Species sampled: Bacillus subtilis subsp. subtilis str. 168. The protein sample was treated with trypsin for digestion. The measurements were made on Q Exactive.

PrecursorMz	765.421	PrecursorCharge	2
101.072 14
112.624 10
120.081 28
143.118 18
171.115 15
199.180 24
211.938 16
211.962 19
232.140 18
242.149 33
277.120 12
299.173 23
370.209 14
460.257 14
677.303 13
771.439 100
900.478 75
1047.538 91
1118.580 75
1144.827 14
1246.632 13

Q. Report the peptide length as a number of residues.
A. A total of 14 residues.

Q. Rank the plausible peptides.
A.
#1 LGIQAFEPTLVEGR (0.99)

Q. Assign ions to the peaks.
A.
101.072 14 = imm. Q
112.624 10 = unassigned
120.081 28 = imm. F
143.118 18 = a2+
171.115 15 = b2+
199.180 24 = unassigned
211.938 16 = unassigned
211.962 19 = unassigned
232.140 18 = y2+
242.149 33 = internal IQ
277.120 12 = internal FE
299.173 23 = internal GIQ
370.209 14 = internal GIQA
460.257 14 = y4+
677.303 13 = unassigned
771.439 100 = y7+
900.478 75 = y8+
1047.538 91 = y9+
1118.580 75 = y10+
1144.827 14 = unassigned
1246.632 13 = y11+

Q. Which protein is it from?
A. DNA-directed RNA polymerase subunit beta' (rpoC, P37871), residues 421 to 434.

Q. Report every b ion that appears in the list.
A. b2.

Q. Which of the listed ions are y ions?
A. y2, y4, y7, y8, y9, y10 and y11.

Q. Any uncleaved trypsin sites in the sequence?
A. Count: 0.